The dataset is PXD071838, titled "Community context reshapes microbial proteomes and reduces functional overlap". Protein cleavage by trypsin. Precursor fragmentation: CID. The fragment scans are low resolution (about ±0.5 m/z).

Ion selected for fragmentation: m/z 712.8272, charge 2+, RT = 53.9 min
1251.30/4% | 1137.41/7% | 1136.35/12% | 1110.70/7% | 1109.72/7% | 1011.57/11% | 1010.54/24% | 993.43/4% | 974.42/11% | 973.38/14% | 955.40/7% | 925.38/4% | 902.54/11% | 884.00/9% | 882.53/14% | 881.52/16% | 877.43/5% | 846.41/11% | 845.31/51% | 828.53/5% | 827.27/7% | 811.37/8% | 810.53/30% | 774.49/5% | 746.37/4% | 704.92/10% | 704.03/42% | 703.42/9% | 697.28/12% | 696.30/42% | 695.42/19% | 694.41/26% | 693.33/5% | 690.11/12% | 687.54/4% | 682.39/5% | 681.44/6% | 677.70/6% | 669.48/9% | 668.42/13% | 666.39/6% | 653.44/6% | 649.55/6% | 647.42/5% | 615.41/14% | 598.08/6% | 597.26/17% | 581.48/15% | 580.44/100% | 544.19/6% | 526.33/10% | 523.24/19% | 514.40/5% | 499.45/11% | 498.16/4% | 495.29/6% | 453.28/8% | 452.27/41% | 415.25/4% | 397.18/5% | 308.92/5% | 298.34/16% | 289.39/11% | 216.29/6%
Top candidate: EADVEAVMGAYNR
Certainty: probable
PTMs: none
Monoisotopic mass: 1423.6402 Da
Precursor error: -0.2 ppm
Backbone bonds with an ion: 8 of 12
Order not fixed by the main ion series: E1-D3, V7-M8, N12-R13
Peaks accounted for: 289.39 (y2), 298.34 (b3-H2O), 397.18 (b4-H2O), 415.25 (b4), 452.27 (y3), 453.28 (y3 M+1), 523.24 (y4), 526.33 (b5-H2O), 544.19 (b5), 580.44 (y5), 581.48 (y5 M+1), 597.26 (b6-H2O), 598.08 (b6-H2O M+1), 615.41 (b6), 693.33 (y6-H2O), 694.41 (y6-NH3), 696.30 (b7-H2O), 697.28 (b7-H2O M+1), 704.03 (parent-H2O++), 810.53 (y7), 811.37 (y7 M+1), 845.31 (b8), 846.41 (b8 M+1), 881.52 (y8), 902.54 (b9), 955.40 (b10-H2O), 973.38 (b10), 993.43 (y9-NH3), 1010.54 (y9), 1011.57 (y9 M+1), 1109.72 (y10), 1136.35 (b11), 1137.41 (b11 M+1)